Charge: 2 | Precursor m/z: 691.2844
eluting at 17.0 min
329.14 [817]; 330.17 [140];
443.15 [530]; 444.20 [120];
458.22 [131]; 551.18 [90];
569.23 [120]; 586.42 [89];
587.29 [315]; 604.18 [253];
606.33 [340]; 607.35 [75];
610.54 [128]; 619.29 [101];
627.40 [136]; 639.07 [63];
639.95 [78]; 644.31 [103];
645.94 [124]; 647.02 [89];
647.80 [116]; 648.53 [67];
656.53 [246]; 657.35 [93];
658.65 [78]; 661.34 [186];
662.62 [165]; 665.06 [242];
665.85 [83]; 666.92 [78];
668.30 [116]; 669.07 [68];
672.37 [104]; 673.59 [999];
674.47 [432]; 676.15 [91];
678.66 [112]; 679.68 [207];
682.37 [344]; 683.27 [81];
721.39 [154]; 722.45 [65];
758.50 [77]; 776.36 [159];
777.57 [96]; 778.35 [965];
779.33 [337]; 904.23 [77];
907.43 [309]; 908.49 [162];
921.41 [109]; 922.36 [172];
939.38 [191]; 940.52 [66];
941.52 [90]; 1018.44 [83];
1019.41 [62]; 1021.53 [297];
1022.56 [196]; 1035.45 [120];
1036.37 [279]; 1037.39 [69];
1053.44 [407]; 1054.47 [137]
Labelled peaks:
| m/z | ion |
|---|---|
| 778.35 | y7 |
| 329.14 | y3 |
| 443.15 | y4 |
| 1053.44 | b10 |
| 682.37 | p-18^2+ |
| 606.33 | y5 |
| 779.33 | y7 isotope |
| 907.43 | y8 |
| 1021.53 | y9 |
| 1036.37 | b10-17 |
| 604.18 | b6 |
| 1022.56 | y9 isotope |
| 939.38 | b9 |
| 661.34 | b7 |
| 922.36 | b9-17 |
| 908.49 | y8 isotope |
| 776.36 | b8 |
| 721.39 | y6 |
| 1054.47 | b10 isotope |
| 458.22 | b5-17 |
| 444.20 | y4 isotope |
| 1035.45 | b10-18 |
| 647.80 | y12^2+ |
| 921.41 | b9-18 |
| 644.31 | b7-17 |
| 619.29 | y11^2+ |
| 607.35 | y5 isotope |
| 1037.39 | b10-17 isotope |
| 940.52 | b9 isotope |
| 722.45 | y6 isotope |
Call: SGSENEGDYNPGR
Estimated probability: 99%
Mods: none
Elemental formula: C54H80N18O25
Error: +0.0 ppm
Intensity explained: 59%
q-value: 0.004
Protein: DNA topoisomerase 2-beta (TOP2B, Q02880)
Taxon: Homo sapiens
Measured neutral mass: 1380.554 Da
Order not fixed by the main ion series: S3-E4, P11-R13

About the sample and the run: Organism(s): Homo sapiens. Protease for the digest: trypsin. Method used for fragmentation: CID. MS2 resolution: low (0.5 m/z tolerance).